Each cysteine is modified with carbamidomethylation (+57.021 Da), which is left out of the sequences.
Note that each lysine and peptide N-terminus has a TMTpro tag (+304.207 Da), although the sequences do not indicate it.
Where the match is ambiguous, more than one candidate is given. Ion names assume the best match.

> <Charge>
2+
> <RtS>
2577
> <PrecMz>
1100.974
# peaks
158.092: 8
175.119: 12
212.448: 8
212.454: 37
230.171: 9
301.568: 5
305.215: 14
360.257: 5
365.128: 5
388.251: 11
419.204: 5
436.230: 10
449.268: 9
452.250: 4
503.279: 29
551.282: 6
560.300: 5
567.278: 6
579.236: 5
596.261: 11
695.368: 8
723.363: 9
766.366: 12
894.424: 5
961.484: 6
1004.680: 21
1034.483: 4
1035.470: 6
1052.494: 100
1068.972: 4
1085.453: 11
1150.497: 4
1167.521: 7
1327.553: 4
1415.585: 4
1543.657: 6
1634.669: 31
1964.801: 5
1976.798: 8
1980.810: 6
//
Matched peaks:
ion	m/z
y1 +R	175.119
y4 +FGG	436.230
y5 +C	596.261
y7 +GI	766.366
y8 +Q	894.424
y10 +GT	1052.494
y11 +D	1167.521
y12 +C	1327.553
y15 +GYS	1634.669
b1 +M[Oxidation]	452.250
b2 +D	567.278
y1-NH3	158.092
y4-NH3	419.204
y5-NH3	579.236
y10-H2O	1034.483
y10-NH3	1035.470
y11-NH3	1150.497
b2-CH4SO	503.279
b3-CH4SO	560.300
b4-CH4SO	723.363
b7-CH4SO	1085.453
precursor-CH4SO++	1068.972
int CFG	365.128
intact tag	305.215
Proposed sequence: M[Oxidation]DGYSCDGTQGICFGGR 0.99
Calculated monoisotopic mass: 2199.9308 Da | Explained intensity: 67% | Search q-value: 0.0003 | Measured neutral mass: 2199.933 Da | Stretches of unproven order: G3-S5, G8-T9, G11-I12, F14-G16

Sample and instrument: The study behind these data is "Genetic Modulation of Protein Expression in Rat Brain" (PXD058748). Biological source: Rattus norvegicus. Experimental condition: material: whole brain. For digestion, trypsin was used. Acquisition: HCD on Orbitrap Fusion.